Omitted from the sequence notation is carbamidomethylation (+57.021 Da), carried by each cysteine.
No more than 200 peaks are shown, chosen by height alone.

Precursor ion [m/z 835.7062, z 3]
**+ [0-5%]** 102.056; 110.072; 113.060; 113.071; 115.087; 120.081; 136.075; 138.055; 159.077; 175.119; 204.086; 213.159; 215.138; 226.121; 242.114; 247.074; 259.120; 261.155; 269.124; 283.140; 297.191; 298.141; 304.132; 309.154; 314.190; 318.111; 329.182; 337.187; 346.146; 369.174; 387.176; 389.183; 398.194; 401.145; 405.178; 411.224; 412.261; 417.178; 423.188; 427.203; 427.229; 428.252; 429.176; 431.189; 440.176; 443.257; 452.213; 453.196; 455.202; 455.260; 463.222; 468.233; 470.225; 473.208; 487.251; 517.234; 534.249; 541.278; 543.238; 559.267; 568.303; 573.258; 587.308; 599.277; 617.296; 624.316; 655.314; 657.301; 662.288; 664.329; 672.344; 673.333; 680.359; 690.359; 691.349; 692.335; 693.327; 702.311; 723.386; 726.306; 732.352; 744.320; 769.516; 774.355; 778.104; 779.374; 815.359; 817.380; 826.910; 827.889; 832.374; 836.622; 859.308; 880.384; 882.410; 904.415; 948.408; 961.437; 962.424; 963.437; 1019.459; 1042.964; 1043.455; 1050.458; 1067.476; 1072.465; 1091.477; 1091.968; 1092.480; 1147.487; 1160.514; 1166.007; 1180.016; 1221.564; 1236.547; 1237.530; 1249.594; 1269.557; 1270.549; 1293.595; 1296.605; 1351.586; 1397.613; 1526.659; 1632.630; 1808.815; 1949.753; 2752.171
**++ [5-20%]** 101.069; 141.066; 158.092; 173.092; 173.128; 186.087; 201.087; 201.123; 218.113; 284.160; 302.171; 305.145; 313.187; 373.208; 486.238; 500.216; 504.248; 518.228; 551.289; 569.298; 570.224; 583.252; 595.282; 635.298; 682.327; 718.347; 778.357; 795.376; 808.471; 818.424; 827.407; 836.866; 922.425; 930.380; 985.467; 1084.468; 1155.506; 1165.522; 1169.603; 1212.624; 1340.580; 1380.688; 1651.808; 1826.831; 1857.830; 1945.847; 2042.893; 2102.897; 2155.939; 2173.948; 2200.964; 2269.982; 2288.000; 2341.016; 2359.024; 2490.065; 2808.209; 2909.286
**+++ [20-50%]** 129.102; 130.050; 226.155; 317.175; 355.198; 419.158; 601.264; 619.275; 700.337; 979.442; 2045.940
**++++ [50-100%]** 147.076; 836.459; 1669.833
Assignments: 147.076 y1 +Q, 218.113 y2 +A, 305.145 y3 +S, 922.425 y9, 979.442 y10 +G, 1165.522 y11 +W, 1351.586 y13 +DA, 1160.514 y22++, 186.087 b2 +NA, 283.140 b3 +P, 534.249 b10++, 1269.557 b12 +SD, 1340.580 b13 +A, 1526.659 b14 +W, 1826.831 b17 +GSR, 2042.893 b19 +TD, 1050.458 b20++ +G, 2200.964 b21 +T, 2288.000 b22 +S, 2359.024 b23 +A, 1180.016 b23++, 130.050 y1-NH3, 201.087 y2-NH3, 817.380 y8-H2O, 904.415 y9-H2O, 453.196 y9-NH3++, 961.437 y10-H2O, 962.424 y10-NH3, 662.288 b13-NH3++, 1808.815 b17-H2O, 2269.982 b22-H2O, 2341.016 b23-H2O, 158.092 a2, 269.124 PGN internal, 297.191 APK internal, 455.202 PGNW internal
Plausible peptides: {"NAPKPGNWDSSDAWGSRTDGTSAQ": "probable, 90%"}
Formula: C104H153N33O40
Precursor mass error: +0.6 ppm
Share of listed intensity explained: 25%
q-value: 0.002
Organism: Mus musculus
Residues whose order the peaks leave open: N1-A2, K4-S10, S16-R17, T18-D19

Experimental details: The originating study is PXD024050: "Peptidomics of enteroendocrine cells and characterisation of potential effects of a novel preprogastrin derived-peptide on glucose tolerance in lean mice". The biological source of the sample is Mus musculus. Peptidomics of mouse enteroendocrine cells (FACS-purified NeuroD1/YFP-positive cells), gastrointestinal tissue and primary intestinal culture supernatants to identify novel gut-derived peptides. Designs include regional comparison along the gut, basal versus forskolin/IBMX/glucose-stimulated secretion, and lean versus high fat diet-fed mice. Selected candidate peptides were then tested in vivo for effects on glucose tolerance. Enzyme field: none; sample not digested. Instrument: Q Exactive.